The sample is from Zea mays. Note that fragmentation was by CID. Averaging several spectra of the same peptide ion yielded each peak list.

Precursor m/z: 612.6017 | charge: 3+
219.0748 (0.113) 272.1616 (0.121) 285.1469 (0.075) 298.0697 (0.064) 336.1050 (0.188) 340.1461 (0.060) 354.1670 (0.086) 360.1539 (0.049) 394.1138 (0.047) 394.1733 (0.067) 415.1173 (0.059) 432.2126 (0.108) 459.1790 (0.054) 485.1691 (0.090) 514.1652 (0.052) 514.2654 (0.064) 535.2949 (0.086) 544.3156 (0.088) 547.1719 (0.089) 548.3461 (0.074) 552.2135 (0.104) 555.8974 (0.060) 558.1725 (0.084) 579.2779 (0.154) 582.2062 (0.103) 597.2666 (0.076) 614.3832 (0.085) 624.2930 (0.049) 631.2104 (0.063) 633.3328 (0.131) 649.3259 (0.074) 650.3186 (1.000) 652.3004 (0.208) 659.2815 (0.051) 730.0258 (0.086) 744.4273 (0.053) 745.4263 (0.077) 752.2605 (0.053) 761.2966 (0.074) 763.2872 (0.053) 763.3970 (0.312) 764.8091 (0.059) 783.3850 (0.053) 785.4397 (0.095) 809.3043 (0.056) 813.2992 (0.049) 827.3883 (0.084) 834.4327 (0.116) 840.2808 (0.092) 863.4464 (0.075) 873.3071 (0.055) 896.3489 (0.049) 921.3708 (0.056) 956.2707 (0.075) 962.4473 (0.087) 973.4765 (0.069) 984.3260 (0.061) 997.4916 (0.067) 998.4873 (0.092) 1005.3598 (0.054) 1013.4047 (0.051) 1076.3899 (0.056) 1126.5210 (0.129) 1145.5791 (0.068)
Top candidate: DMGAGDYEYAIAFQER [very high, 99%]
PTMs: none | Matched intensity: 32% | Bond coverage: 7 of 15 | Stretches of unproven order: D1-D6, Y7-E8, Q14-R16
Labelled peaks: 219.07 (a2+); 432.21 (y3+); 547.17 (b6+); 579.28 (y4+); 650.32 (y5+); 763.40 (y6+); 834.43 (y7+); 984.33 (b9-H2O+); 997.49 (y8+)